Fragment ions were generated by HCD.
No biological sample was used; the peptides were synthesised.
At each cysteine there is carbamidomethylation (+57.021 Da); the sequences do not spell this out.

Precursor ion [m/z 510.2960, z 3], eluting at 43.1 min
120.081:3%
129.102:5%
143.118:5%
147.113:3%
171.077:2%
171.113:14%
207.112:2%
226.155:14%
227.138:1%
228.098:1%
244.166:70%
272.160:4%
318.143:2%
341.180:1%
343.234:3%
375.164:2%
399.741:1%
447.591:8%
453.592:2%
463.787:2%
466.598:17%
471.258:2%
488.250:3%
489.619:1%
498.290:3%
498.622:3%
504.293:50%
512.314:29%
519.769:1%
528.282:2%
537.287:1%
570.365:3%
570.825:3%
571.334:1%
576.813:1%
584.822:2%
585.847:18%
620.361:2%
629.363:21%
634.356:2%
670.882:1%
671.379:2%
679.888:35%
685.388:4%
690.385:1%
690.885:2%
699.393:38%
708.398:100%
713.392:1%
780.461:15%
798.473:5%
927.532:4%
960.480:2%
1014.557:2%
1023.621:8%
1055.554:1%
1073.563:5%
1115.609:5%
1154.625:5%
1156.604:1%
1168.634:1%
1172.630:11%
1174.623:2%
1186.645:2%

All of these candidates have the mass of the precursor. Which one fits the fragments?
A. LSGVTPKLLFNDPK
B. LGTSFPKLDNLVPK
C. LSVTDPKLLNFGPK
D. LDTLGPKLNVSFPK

Candidate B: LGTSFPKLDNLVPK. Matched b and y ions per candidate: 4 for A, 19 for B, 3 for C and 3 for D.

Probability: 99%
Fragment ions: 147.113 [y1] | 244.166 [y2] | 343.234 [y3] | 570.365 [y5] | 685.388 [y6] | 798.473 [y7] | 399.741 [y7++] | 463.787 [y8++] | 1023.621 [y9] | 512.314 [y9++] | 585.847 [y10++] | 629.363 [y11++] | 679.888 [y12++] | 453.592 [y12+++] | 708.398 [y13++] | 171.113 [b2] | 272.160 [b3] | 1073.563 [b10] | 537.287 [b10++] | 1186.645 [b11] | 129.102 [y1-H2O] | 226.155 [y2-H2O] | 227.138 [y2-NH3] | 780.461 [y7-H2O] | 620.361 [y11-H2O++] | 670.882 [y12-H2O++] | 671.379 [y12-NH3++] | 699.393 [y13-H2O++] | 341.180 [b4-H2O] | 488.250 [b5-H2O] | 713.392 [b7-H2O] | 471.258 [b9-H2O++] | 1055.554 [b10-H2O] | 528.282 [b10-H2O++] | 1168.634 [b11-H2O] | 584.822 [b11-H2O++] | 634.356 [b12-H2O++] | 143.118 [a2] | 504.293 [prec-H2O+++] | 120.081 [Imm-F]